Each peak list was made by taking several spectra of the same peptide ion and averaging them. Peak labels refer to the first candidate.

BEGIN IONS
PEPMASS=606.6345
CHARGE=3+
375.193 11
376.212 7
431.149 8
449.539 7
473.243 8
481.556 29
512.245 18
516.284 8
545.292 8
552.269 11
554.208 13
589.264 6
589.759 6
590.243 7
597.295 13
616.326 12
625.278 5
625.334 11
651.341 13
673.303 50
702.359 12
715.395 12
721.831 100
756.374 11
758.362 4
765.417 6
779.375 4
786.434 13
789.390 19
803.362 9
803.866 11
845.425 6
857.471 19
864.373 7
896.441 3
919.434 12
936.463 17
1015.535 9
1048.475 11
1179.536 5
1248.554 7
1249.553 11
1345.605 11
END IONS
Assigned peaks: 375.193 -> y3+; 512.245 -> y4+; 625.334 -> y5+; 756.374 -> y6+; 919.434 -> y7+; 1048.475 -> y8+; 589.264 -> y9++; 1248.554 -> y10+; 1345.605 -> y11+; 673.303 -> y11++; 721.831 -> y12++; 481.556 -> y12+++; 803.362 -> y13++; 590.243 -> internal PAEEY; 589.759 -> y9++ M+1; 803.866 -> y13++ M+1
Likeliest peptide: VIYPPAEEYMIHAER, probability 0.99
Modifications: none
Calculated mass: 1816.8818 Da

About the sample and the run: Taxonomy: Zea mays. The method of fragmentation was CID.